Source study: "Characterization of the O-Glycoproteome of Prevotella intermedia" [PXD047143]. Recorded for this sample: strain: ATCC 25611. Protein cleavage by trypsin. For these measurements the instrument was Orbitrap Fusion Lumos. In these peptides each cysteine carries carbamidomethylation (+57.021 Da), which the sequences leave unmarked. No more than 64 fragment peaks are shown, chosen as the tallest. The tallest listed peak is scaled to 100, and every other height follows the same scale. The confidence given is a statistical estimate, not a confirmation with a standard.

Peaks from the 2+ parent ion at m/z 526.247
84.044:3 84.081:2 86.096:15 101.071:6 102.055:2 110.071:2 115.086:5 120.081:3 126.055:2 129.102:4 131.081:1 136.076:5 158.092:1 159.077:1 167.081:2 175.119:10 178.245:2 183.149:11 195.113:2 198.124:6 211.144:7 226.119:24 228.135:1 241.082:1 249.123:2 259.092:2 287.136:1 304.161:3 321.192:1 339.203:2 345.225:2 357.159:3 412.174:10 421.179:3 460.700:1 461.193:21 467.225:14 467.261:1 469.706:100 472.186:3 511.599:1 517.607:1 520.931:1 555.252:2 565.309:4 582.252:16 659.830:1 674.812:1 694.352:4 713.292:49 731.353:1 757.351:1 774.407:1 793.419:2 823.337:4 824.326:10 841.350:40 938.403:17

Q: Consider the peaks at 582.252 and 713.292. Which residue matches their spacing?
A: It works out to 131.040, which fits methionine (M) (residue mass 131.040).

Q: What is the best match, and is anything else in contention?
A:
1. LPQMDYER, 0.99

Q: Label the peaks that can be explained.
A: 84.044 -> immonium E-H2O | 86.096 -> immonium L/I | 101.071 -> immonium Q | 102.055 -> immonium E | 136.076 -> immonium Y | 158.092 -> y1-NH3 | 175.119 -> y1 | 183.149 -> a2 | 198.124 -> int(PQ-CO) | 211.144 -> b2 | 226.119 -> int(PQ) | 287.136 -> y2-NH3 | 304.161 -> y2 | 321.192 -> b3-H2O | 339.203 -> b3 | 357.159 -> int(PQM) | 412.174 -> y6-H2O++ | 421.179 -> y6++ | 460.700 -> y7-H2O++ | 461.193 -> y7-NH3++ | 467.225 -> y3 | 469.706 -> y7++ | 472.186 -> int(PQMD) | 582.252 -> y4 | 713.292 -> y5 | 823.337 -> y6-H2O | 824.326 -> y6-NH3 | 841.350 -> y6 | 938.403 -> y7

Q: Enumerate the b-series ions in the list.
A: b2 and b3.

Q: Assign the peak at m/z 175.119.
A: m/z 175.119, ion y1, the last residue (R), charge 1+.

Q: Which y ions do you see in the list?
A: y1, y2, y3, y4, y5, y6 and y7.

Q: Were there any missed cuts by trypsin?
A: None.